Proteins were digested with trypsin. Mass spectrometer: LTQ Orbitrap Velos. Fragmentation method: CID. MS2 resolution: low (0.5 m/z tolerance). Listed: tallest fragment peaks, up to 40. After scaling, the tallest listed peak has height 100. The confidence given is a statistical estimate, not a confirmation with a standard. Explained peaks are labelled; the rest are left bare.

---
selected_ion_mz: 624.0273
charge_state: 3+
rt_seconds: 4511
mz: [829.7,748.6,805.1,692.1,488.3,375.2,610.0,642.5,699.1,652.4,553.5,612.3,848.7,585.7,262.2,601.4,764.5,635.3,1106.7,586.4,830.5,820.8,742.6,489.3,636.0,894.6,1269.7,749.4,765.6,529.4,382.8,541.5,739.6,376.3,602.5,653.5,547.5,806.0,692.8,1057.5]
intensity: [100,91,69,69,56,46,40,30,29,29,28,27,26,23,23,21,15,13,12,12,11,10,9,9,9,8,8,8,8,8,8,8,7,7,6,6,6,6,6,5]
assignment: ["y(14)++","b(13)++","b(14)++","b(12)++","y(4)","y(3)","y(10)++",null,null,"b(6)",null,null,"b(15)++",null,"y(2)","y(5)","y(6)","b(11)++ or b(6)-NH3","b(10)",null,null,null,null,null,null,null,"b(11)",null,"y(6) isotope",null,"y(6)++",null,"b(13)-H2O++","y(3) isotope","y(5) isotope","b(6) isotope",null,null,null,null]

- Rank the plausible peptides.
  1. IVPQTLPDLEYLLLSR 99%

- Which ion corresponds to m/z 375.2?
  You are looking at y(3) at m/z 375.2, which corresponds to the last 3 residues (LSR), charge 1+.

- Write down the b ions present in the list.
  b6, b10, b11, b12, b13, b14 and b15.

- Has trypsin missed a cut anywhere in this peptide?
  It has none.

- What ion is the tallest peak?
  The identity of the m/z 829.7 peak is y(14)++: the last 14 residues (PQTLPDLEYLLLSR), charge 2+.